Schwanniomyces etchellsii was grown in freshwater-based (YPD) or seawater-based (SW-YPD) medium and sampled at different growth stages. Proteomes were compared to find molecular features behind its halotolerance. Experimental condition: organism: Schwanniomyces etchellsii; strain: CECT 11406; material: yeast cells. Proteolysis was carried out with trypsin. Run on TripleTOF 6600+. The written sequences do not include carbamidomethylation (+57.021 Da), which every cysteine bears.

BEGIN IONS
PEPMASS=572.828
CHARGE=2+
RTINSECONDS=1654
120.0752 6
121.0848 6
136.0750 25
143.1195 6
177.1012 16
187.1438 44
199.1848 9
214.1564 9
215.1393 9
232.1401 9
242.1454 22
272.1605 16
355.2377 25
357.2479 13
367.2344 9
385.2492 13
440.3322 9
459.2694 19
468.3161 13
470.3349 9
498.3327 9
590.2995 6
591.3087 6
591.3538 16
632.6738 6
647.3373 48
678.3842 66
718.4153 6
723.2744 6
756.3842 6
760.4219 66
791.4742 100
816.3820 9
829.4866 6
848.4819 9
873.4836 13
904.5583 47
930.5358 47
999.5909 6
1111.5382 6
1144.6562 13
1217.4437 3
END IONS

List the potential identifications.
- TLGILGMGGIGR: confident, 99%

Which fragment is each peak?
232.1401 → y2
459.2694 → y5
590.2995 → y6
647.3373 → y7
760.4219 → y8
873.4836 → y9
930.5358 → y10
215.1393 → b2
272.1605 → b3
385.2492 → b4
498.3327 → b5
367.2344 → b4-H2O
187.1438 → a2
470.3349 → a5
1144.6562 → parent

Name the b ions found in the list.
b2, b3, b4 and b5.

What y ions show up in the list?
y2, y5, y6, y7, y8, y9 and y10.

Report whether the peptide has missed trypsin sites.
Zero.